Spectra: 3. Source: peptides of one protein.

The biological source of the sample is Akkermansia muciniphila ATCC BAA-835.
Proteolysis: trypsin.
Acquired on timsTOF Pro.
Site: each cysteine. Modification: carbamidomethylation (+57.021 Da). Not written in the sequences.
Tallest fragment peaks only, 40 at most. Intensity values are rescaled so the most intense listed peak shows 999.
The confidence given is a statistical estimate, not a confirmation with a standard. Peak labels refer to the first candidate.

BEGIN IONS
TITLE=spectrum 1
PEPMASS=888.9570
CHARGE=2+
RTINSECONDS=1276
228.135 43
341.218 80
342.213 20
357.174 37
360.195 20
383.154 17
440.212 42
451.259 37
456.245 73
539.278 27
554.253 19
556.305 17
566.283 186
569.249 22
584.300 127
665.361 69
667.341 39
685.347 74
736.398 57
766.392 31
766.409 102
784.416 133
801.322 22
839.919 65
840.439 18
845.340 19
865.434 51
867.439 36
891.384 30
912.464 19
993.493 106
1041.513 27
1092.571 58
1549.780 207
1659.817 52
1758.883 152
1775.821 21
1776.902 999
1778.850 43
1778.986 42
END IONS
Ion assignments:
451.259	y3 +YLR
566.283	y4 +D
665.361	y5 +V
736.398	y6 +A
865.434	y7 +E
993.493	y8 +Q
1092.571	y9 +V
1549.780	y14
228.135	b2 +VQ
341.218	b3 +L
456.245	b4 +D
584.300	b6 +GA
685.347	b7 +T
784.416	b8 +V
912.464	b9 +Q
1041.513	b10 +E
766.392	y14-H2O(2+)
1659.817	y15-H2O
667.341	b7-H2O
766.409	b8-H2O
556.305	a6
1776.902	precursor
357.174	internal QLD
Hits:
1) VQLDGATVQEAVDYLR: 99%

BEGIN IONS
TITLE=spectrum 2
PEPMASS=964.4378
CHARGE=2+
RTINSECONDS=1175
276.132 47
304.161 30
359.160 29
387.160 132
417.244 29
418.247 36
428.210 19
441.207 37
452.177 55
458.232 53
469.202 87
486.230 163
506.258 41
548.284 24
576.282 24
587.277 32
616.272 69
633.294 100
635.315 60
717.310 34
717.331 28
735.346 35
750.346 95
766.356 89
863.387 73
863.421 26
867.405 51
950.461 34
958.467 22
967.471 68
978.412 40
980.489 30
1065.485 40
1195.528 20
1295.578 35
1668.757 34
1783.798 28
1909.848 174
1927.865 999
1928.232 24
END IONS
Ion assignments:
304.161	y2 +ER
417.244	y3 +I
548.284	y4 +M
635.315	y5 +S
750.346	y6 +D
863.421	y7 +I
950.461	y8 +S
1065.485	y9 +D
1295.578	y11 +TE
1783.798	y15
387.160	b4
486.230	b5 +V
633.294	b6 +F
863.387	b8 +TE
978.412	b9 +D
469.202	b5-NH3
616.272	b6-NH3
717.310	b7-NH3
458.232	a5
1927.865	precursor
Hits:
1) SGNQVFTEDSIDSMIER: 99%

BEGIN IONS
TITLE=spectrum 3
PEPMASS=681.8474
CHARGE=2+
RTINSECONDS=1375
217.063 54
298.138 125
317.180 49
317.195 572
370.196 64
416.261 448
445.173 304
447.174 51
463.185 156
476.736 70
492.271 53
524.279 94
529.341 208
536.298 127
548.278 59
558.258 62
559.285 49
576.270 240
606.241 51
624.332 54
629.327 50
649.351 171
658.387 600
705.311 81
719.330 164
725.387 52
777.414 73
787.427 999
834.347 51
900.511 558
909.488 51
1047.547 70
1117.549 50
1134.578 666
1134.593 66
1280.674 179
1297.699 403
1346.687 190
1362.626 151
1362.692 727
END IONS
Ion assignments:
317.195	y3 +AAR
416.261	y4 +V
529.341	y5 +L
658.387	y6 +E
787.427	y7 +E
900.511	y8 +L
1047.547	y9 +M(ox)
524.279	y9(2+)
1134.578	y10 +S
624.332	y11(2+) +L
463.185	b4
576.270	b5 +L
705.311	b6 +E
834.347	b7 +E
1117.549	b10 +LVA
559.285	y10-NH3(2+)
298.138	b3-H2O
445.173	b4-H2O
558.258	b5-H2O
548.278	a5
1362.692	precursor
Hits:
1) DLSM(ox)LEELVAAR: 99%

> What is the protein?
Type II and III secretion system protein (Amuc_1638, B2UM14).

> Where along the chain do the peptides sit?
VQLDGATVQEAVDYLR (265-280), DLSMLEELVAAR (441-452), SGNQVFTEDSIDSMIER (530-546).

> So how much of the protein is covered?
Coverage 5% (45/833 residues).